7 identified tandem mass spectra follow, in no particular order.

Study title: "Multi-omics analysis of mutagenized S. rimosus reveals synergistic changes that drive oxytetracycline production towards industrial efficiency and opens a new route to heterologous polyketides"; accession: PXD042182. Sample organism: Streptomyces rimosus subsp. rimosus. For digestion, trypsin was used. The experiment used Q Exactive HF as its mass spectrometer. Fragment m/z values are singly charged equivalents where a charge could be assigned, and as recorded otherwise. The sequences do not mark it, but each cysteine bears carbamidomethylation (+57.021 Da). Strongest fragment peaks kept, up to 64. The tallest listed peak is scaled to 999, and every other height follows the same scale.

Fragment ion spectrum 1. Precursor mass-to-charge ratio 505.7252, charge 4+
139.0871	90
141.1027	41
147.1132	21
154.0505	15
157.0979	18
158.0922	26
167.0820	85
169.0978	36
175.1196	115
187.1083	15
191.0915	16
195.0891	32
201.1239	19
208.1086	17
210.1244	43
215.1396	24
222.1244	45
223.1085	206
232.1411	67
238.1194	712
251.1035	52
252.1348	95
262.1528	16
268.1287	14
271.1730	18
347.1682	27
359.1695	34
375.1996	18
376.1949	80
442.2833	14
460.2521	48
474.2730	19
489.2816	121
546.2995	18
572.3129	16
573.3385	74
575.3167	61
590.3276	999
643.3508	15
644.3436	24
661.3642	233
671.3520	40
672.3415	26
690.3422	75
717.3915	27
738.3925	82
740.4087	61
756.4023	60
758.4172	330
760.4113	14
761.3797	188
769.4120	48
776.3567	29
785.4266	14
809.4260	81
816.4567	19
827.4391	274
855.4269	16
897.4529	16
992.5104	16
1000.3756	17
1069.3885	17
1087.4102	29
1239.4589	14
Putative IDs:
1) KGCDHGQCGSCTVLLDGR (0.90)
Elemental formula: C78H130N28O29S3
Protein match: Carbon monoxide dehydrogenase small chain (cutS2, A0ABY3Z734)
Protein positions: 39-56
Precursor neutral mass: 2018.872 Da
Peaks accounted for:
139.0871	90	none
141.1027	41	none
147.1132	21	none
154.0505	15	none
157.0979	18	none
158.0922	26	y1-NH3
167.0820	85	none
169.0978	36	b2-NH3
175.1196	115	y1
187.1083	15	none
191.0915	16	none
195.0891	32	none
201.1239	19	none
208.1086	17	none
210.1244	43	none
215.1396	24	none
222.1244	45	none
223.1085	206	none
232.1411	67	y2
238.1194	712	none
251.1035	52	none
252.1348	95	none
262.1528	16	none
268.1287	14	none
271.1730	18	none
347.1682	27	y3
359.1695	34	none
375.1996	18	none
376.1949	80	none
442.2833	14	none
460.2521	48	y4
474.2730	19	none
489.2816	121	none
546.2995	18	none
572.3129	16	none
573.3385	74	y5
575.3167	61	none
590.3276	999	none
643.3508	15	none
644.3436	24	none
661.3642	233	none
671.3520	40	none
672.3415	26	none
690.3422	75	none
717.3915	27	none
738.3925	82	none
740.4087	61	none
756.4023	60	none
758.4172	330	none
760.4113	14	none
761.3797	188	none
769.4120	48	none
776.3567	29	none
785.4266	14	none
809.4260	81	none
816.4567	19	none
827.4391	274	none
855.4269	16	none
897.4529	16	none
992.5104	16	none
1000.3756	17	b9
1069.3885	17	b10-H2O
1087.4102	29	b10
1239.4589	14	none

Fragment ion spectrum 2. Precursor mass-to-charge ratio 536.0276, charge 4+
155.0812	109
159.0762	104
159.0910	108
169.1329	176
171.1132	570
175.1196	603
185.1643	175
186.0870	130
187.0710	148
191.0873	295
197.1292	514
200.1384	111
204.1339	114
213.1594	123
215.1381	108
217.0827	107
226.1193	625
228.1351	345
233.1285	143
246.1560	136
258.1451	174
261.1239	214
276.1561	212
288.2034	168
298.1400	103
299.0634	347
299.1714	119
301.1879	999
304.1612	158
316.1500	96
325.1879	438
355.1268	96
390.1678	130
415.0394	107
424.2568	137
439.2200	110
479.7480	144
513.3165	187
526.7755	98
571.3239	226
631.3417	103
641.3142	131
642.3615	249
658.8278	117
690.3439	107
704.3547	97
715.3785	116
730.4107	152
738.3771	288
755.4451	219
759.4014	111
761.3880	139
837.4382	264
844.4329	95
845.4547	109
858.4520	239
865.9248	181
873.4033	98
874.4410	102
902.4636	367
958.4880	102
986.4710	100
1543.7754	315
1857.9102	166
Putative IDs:
1) LGLGAGENLNEHVVGHGWPGK (0.90)
Elemental formula: C95H145N29O28
Protein match: F420-dependent glucose-6-phosphate dehydrogenase (fgd2, A0ABY3YS27)
Protein positions: 101-121
Precursor neutral mass: 2140.081 Da
Peaks accounted for:
155.0812	109	none
159.0762	104	none
159.0910	108	immonium W
169.1329	176	none
171.1132	570	b2
175.1196	603	none
185.1643	175	none
186.0870	130	int GAG
187.0710	148	none
191.0873	295	none
197.1292	514	none
200.1384	111	none
204.1339	114	y2
213.1594	123	none
215.1381	108	none
217.0827	107	none
226.1193	625	none
228.1351	345	int GLG
233.1285	143	none
246.1560	136	none
258.1451	174	none
261.1239	214	none
276.1561	212	none
288.2034	168	none
298.1400	103	none
299.0634	347	none
299.1714	119	int GLGA
301.1879	999	y3
304.1612	158	none
316.1500	96	none
325.1879	438	none
355.1268	96	none
390.1678	130	none
415.0394	107	none
424.2568	137	none
439.2200	110	none
479.7480	144	none
513.3165	187	none
526.7755	98	none
571.3239	226	none
631.3417	103	none
641.3142	131	none
642.3615	249	none
658.8278	117	y12++
690.3439	107	none
704.3547	97	none
715.3785	116	y13++
730.4107	152	none
738.3771	288	y7
755.4451	219	none
759.4014	111	none
761.3880	139	none
837.4382	264	y8
844.4329	95	none
845.4547	109	none
858.4520	239	none
865.9248	181	none
873.4033	98	none
874.4410	102	none
902.4636	367	none
958.4880	102	none
986.4710	100	none
1543.7754	315	y14
1857.9102	166	y18

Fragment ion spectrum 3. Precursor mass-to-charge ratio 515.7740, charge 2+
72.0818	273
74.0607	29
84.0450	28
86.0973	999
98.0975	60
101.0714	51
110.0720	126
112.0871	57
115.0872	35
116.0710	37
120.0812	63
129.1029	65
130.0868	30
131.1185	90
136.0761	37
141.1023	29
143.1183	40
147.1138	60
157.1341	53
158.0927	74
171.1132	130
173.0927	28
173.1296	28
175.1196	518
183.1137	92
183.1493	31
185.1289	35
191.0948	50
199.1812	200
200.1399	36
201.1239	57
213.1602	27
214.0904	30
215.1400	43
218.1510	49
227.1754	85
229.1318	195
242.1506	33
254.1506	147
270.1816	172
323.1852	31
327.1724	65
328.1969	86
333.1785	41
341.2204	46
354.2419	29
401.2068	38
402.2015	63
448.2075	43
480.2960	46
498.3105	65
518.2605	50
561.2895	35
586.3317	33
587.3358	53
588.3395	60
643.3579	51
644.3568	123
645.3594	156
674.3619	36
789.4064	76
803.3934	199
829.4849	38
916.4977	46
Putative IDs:
1) LQDLIDDAK (0.99)
Elemental formula: C44H75N11O17
Protein match: Putative T7SS secretion signal domain-containing protein (SRIMR7_32845, A0ABY3Z9G0)
Protein positions: 169-177
Precursor neutral mass: 1029.533 Da
Peaks accounted for:
72.0818	273	none
74.0607	29	none
84.0450	28	immonium Q-NH3
86.0973	999	immonium L/I
98.0975	60	none
101.0714	51	immonium Q
110.0720	126	none
112.0871	57	none
115.0872	35	none
116.0710	37	none
120.0812	63	none
129.1029	65	y1-H2O
130.0868	30	y1-NH3
131.1185	90	none
136.0761	37	none
141.1023	29	none
143.1183	40	none
147.1138	60	y1
157.1341	53	none
158.0927	74	none
171.1132	130	none
173.0927	28	none
173.1296	28	none
175.1196	518	none
183.1137	92	none
183.1493	31	none
185.1289	35	none
191.0948	50	none
199.1812	200	none
200.1399	36	y2-H2O
201.1239	57	y2-NH3
213.1602	27	none
214.0904	30	none
215.1400	43	none
218.1510	49	y2
227.1754	85	none
229.1318	195	none
242.1506	33	b2
254.1506	147	none
270.1816	172	none
323.1852	31	none
327.1724	65	none
328.1969	86	none
333.1785	41	y3
341.2204	46	none
354.2419	29	none
401.2068	38	none
402.2015	63	none
448.2075	43	y4
480.2960	46	none
498.3105	65	none
518.2605	50	none
561.2895	35	y5
586.3317	33	none
587.3358	53	none
588.3395	60	none
643.3579	51	none
644.3568	123	none
645.3594	156	none
674.3619	36	none
789.4064	76	y7
803.3934	199	none
829.4849	38	none
916.4977	46	none

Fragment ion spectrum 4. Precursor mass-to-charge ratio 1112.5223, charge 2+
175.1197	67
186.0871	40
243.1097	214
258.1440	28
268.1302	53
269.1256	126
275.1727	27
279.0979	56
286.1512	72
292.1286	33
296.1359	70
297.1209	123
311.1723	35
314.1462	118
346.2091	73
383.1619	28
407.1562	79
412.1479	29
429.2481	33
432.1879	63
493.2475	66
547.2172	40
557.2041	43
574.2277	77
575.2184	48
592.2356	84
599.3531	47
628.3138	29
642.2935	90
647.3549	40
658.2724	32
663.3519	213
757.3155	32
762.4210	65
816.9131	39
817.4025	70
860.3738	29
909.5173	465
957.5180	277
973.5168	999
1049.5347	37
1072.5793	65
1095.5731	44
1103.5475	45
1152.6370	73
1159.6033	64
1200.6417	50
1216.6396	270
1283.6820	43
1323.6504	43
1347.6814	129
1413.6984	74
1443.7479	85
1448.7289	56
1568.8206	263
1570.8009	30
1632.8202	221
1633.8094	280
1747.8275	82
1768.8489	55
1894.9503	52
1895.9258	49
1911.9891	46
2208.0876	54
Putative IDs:
1) ANGAYDPSTMGSVPNVGLM(+15.99)AQK (0.99)
Elemental formula: C93H150N26O33S2
Protein match: Isocitrate dehydrogenase [NADP] (icd2, A0ABY3ZAJ5)
Protein positions: 393-414
Precursor neutral mass: 2223.030 Da
Peaks accounted for:
175.1197	67	none
186.0871	40	b2
243.1097	214	b3
258.1440	28	y2-NH3
268.1302	53	none
269.1256	126	none
275.1727	27	y2
279.0979	56	int YD
286.1512	72	a4
292.1286	33	int GAY
296.1359	70	b4-H2O
297.1209	123	b4-NH3
311.1723	35	int VPN
314.1462	118	b4
346.2091	73	y3
383.1619	28	none
407.1562	79	int GAYD
412.1479	29	none
429.2481	33	y4-CH4SO
432.1879	63	none
493.2475	66	y4
547.2172	40	none
557.2041	43	none
574.2277	77	b6-H2O
575.2184	48	b6-NH3
592.2356	84	b6
599.3531	47	y6-CH4SO
628.3138	29	int PNVGLM(+15.99)
642.2935	90	none
647.3549	40	none
658.2724	32	none
663.3519	213	y6
757.3155	32	none
762.4210	65	y7
816.9131	39	y16++
817.4025	70	none
860.3738	29	none
909.5173	465	y9-CH4SO
957.5180	277	none
973.5168	999	y9
1049.5347	37	none
1072.5793	65	y10
1095.5731	44	none
1103.5475	45	none
1152.6370	73	y12-CH4SO
1159.6033	64	y11
1200.6417	50	none
1216.6396	270	y12
1283.6820	43	y13-CH4SO
1323.6504	43	none
1347.6814	129	y13
1413.6984	74	none
1443.7479	85	none
1448.7289	56	y14
1568.8206	263	y16-CH4SO
1570.8009	30	none
1632.8202	221	y16
1633.8094	280	none
1747.8275	82	y17
1768.8489	55	none
1894.9503	52	none
1895.9258	49	none
1911.9891	46	none
2208.0876	54	none

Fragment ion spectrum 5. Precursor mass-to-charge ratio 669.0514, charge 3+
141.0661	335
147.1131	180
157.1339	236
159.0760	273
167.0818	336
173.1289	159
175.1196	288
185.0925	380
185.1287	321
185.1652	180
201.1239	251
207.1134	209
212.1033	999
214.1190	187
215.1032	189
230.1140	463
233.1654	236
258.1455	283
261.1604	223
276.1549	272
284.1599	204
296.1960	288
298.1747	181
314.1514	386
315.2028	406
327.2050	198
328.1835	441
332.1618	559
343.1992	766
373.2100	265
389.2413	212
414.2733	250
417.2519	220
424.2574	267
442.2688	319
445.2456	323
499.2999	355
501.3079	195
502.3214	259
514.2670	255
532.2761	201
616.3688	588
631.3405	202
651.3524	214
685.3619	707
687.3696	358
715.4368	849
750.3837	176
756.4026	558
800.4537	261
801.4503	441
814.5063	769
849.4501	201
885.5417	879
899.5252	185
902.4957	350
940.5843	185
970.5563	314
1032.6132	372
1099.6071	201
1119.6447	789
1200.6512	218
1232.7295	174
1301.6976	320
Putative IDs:
1) GTALVPSFLSFAVVNLLEK (0.99)
Elemental formula: C95H153N21O26
Protein match: DNA topoisomerase 1 (topA, A0ABY3Z1Z7)
Protein positions: 543-561
Precursor neutral mass: 2004.132 Da
Peaks accounted for:
141.0661	335	b2-H2O
147.1131	180	y1
157.1339	236	int AL-CO
159.0760	273	b2
167.0818	336	int PS-H2O
173.1289	159	int LS-CO
175.1196	288	none
185.0925	380	int PS
185.1287	321	int AL
185.1652	180	none
201.1239	251	int LS
207.1134	209	none
212.1033	999	b3-H2O
214.1190	187	int VN
215.1032	189	none
230.1140	463	b3
233.1654	236	int FL-CO
258.1455	283	y2-H2O
261.1604	223	int FL
276.1549	272	y2
284.1599	204	int VPS
296.1960	288	none
298.1747	181	none
314.1514	386	int PSF-H2O
315.2028	406	a4
327.2050	198	int VNL
328.1835	441	none
332.1618	559	int PSF
343.1992	766	b4
373.2100	265	none
389.2413	212	y3
414.2733	250	a5
417.2519	220	int FAVV
424.2574	267	b5-H2O
442.2688	319	b5
445.2456	323	int PSFL
499.2999	355	none
501.3079	195	none
502.3214	259	y4
514.2670	255	none
532.2761	201	int PSFLS
616.3688	588	y5
631.3405	202	none
651.3524	214	none
685.3619	707	none
687.3696	358	none
715.4368	849	y6
750.3837	176	none
756.4026	558	none
800.4537	261	none
801.4503	441	none
814.5063	769	y7
849.4501	201	none
885.5417	879	y8
899.5252	185	none
902.4957	350	none
940.5843	185	none
970.5563	314	none
1032.6132	372	y9
1099.6071	201	none
1119.6447	789	y10
1200.6512	218	none
1232.7295	174	y11
1301.6976	320	none

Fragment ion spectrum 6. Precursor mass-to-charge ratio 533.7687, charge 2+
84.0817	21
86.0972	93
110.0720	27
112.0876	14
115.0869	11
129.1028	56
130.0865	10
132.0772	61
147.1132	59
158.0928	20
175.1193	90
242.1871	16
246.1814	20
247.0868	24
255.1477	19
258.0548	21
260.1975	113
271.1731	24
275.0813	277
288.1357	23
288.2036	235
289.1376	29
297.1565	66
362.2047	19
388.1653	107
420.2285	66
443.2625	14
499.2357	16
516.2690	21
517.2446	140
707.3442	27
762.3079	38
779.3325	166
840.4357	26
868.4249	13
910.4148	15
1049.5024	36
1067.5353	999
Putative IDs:
1) RYTENDLR (0.90)
Elemental formula: C44H71N15O16
Protein match: DUF2017 domain-containing protein (SRIMR7_25680, A0ABY3Z605)
Protein positions: 94-101
Precursor neutral mass: 1065.523 Da
Peaks accounted for:
84.0817	21	none
86.0972	93	immonium L/I
110.0720	27	none
112.0876	14	immonium R-NH3
115.0869	11	none
129.1028	56	none
130.0865	10	none
132.0772	61	none
147.1132	59	none
158.0928	20	y1-NH3
175.1193	90	y1
242.1871	16	none
246.1814	20	none
247.0868	24	none
255.1477	19	none
258.0548	21	none
260.1975	113	none
271.1731	24	y2-NH3
275.0813	277	none
288.1357	23	none
288.2036	235	y2
289.1376	29	none
297.1565	66	none
362.2047	19	none
388.1653	107	none
420.2285	66	none
443.2625	14	none
499.2357	16	none
516.2690	21	none
517.2446	140	none
707.3442	27	none
762.3079	38	b6-NH3
779.3325	166	b6
840.4357	26	none
868.4249	13	none
910.4148	15	y7
1049.5024	36	none
1067.5353	999	none

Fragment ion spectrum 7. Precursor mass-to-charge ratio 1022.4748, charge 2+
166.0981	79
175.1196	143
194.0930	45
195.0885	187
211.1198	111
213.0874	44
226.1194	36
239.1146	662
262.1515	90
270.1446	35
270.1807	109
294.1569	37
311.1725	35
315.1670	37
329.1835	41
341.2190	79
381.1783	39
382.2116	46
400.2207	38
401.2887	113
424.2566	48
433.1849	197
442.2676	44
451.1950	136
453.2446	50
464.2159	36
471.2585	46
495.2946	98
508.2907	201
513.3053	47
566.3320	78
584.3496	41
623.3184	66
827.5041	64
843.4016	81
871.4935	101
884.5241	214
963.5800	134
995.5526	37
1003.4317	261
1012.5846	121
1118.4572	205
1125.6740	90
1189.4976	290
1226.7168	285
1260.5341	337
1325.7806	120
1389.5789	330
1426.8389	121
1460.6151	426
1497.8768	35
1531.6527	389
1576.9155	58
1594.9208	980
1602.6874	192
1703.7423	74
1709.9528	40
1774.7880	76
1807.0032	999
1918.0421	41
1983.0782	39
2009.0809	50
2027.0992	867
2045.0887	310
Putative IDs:
1) GVIATAAAEAADCGYDFVSR (0.99)
Elemental formula: C87H134N24O31S
Protein match: Isomerase YddE (yddE1, A0ABY3ZGH0)
Protein positions: 181-200
Precursor neutral mass: 2042.935 Da
Peaks accounted for:
166.0981	79	none
175.1196	143	y1
194.0930	45	none
195.0885	187	none
211.1198	111	none
213.0874	44	none
226.1194	36	none
239.1146	662	none
262.1515	90	y2
270.1446	35	none
270.1807	109	b3
294.1569	37	none
311.1725	35	none
315.1670	37	int ATAA
329.1835	41	none
341.2190	79	b4
381.1783	39	none
382.2116	46	none
400.2207	38	none
401.2887	113	none
424.2566	48	b5-H2O
433.1849	197	none
442.2676	44	b5
451.1950	136	none
453.2446	50	none
464.2159	36	none
471.2585	46	none
495.2946	98	b6-H2O
508.2907	201	y4
513.3053	47	b6
566.3320	78	b7-H2O
584.3496	41	none
623.3184	66	y5
827.5041	64	none
843.4016	81	y7
871.4935	101	none
884.5241	214	none
963.5800	134	none
995.5526	37	none
1003.4317	261	y8
1012.5846	121	none
1118.4572	205	y9
1125.6740	90	none
1189.4976	290	y10
1226.7168	285	none
1260.5341	337	y11
1325.7806	120	none
1389.5789	330	y12
1426.8389	121	none
1460.6151	426	y13
1497.8768	35	none
1531.6527	389	y14
1576.9155	58	none
1594.9208	980	none
1602.6874	192	y15
1703.7423	74	y16
1709.9528	40	none
1774.7880	76	y17
1807.0032	999	none
1918.0421	41	none
1983.0782	39	none
2009.0809	50	none
2027.0992	867	none
2045.0887	310	none